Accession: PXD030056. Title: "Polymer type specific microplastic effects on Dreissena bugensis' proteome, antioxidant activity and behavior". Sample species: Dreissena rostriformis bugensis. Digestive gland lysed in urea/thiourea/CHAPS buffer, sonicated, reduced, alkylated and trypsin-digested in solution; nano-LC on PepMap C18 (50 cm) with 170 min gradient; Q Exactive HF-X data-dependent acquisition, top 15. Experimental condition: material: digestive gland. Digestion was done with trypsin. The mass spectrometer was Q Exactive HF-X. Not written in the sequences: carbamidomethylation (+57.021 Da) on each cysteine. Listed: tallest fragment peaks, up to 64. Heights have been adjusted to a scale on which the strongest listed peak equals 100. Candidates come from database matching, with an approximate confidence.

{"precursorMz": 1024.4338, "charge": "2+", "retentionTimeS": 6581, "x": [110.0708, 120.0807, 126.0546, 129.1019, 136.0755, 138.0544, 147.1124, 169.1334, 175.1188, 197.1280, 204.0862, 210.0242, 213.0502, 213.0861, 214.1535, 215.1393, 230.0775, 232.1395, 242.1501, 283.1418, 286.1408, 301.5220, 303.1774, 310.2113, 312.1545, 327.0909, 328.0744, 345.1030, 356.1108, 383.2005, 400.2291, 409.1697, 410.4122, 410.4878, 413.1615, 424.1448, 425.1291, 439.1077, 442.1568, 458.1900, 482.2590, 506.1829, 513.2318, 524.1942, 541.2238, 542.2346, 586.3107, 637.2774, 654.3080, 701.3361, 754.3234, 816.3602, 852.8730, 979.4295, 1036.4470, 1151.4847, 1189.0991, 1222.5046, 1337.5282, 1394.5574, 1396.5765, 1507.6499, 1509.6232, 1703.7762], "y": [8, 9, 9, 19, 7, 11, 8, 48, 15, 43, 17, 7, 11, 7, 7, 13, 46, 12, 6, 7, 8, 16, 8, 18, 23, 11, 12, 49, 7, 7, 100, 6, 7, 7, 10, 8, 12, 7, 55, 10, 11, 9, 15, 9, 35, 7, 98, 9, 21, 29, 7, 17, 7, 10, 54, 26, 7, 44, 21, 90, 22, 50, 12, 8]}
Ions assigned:
| m/z | ion |
|---|---|
| 175.1188 | y1 +R |
| 232.1395 | y2 +G |
| 303.1774 | y3 +A |
| 400.2291 | y4 +P |
| 586.3107 | y5 +W |
| 701.3361 | y6 +D |
| 816.3602 | y7 +D |
| 979.4295 | y8 +Y |
| 1036.4470 | y9 +G |
| 1151.4847 | y10 +N(+0.98) |
| 1222.5046 | y11 +A |
| 1337.5282 | y12 +D |
| 1394.5574 | y13 +G |
| 1507.6499 | y14 +L |
| 754.3234 | y14(2+) |
| 1703.7762 | y16 +PV |
| 230.0775 | b2 +ND |
| 345.1030 | b3 +D |
| 442.1568 | b4 +P |
| 541.2238 | b5 +V |
| 654.3080 | b6 +L |
| 383.2005 | y4-NH3 |
| 213.0502 | b2-NH3 |
| 327.0909 | b3-H2O |
| 328.0744 | b3-NH3 |
| 424.1448 | b4-H2O |
| 425.1291 | b4-NH3 |
| 524.1942 | b5-NH3 |
| 637.2774 | b6-NH3 |
| 513.2318 | a5 |
| 169.1334 | internal PV-CO |
| 197.1280 | internal PV |
| 213.0861 | internal DP |
| 286.1408 | internal LGD |
| 310.2113 | internal PVL |
| 312.1545 | internal DPV |
| 482.2590 | internal PVLGD |
| 136.0755 | Imm-Y |
Possible sequences: {"NDDPVLGDAN(+0.98)GYDDWPAGR": 0.99}
Mods: deamidation on N10
Calculated mass: 2046.8555 Da
Precursor mass error: -1.2 ppm
Matched intensity: 81%
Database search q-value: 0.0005
From protein: Arginine kinase (DPMN_052597, A0A9D4CLS7)
Location: 185-203
Stretches of unproven order: N1-D2